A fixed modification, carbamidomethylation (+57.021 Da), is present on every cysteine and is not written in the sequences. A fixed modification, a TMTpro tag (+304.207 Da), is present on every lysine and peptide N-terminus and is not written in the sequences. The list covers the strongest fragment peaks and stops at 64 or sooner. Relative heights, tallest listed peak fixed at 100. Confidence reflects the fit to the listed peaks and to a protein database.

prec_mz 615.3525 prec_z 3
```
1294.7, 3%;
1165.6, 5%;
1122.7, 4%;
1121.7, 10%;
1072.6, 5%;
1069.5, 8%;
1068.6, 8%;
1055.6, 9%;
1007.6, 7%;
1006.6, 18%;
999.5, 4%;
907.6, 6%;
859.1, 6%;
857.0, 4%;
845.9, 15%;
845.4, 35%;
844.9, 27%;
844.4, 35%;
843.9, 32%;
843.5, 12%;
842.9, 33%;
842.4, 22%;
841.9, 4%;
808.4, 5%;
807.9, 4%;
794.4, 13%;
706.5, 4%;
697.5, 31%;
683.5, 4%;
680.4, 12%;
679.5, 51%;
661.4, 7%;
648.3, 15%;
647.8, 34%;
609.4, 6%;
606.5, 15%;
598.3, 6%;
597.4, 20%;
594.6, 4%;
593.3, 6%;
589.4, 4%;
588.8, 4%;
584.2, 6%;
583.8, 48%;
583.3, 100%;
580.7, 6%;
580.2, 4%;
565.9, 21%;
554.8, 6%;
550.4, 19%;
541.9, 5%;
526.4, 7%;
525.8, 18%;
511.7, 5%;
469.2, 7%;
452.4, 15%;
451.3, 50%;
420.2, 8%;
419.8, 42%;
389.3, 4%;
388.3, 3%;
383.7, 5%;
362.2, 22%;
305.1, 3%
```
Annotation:
y_1 451.3
y_2 550.4
y_3 679.5
y_4 794.4
y_5 907.6
y_6 1006.6
y_7 1121.7
b_3^2+ 362.2
b_4^2+ 419.8
b_5^2+ 469.2
b_6^2+ 525.8
b_7 1165.6
b_7^2+ 583.3
b_8 1294.7
b_8^2+ 647.8
b_9^2+ 697.5
y_3-H2O 661.4
y_9-H2O^2+ 683.5
b_3-NH3 706.5
y_1 M+1 452.4
y_3 M+1 680.4
y_6 M+1 1007.6
y_7 M+1 1122.7
Likeliest peptide: RFDDVLDEVK
Certainty: likely
Not ruled out: RFDDVIDEVK, unlikely
Leucine and isoleucine cannot be told apart here.

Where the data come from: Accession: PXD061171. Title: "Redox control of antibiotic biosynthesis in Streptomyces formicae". The sample comes from Streptomyces formicae. Experimental condition: material: whole-cell biomass; medium: SFM agar; time: 5 days growth. Peptides were produced with trypsin as the protease. Spectra were acquired by CID fragmentation; the instrument was Orbitrap Eclipse. The fragment scans are low resolution (about ±0.5 m/z).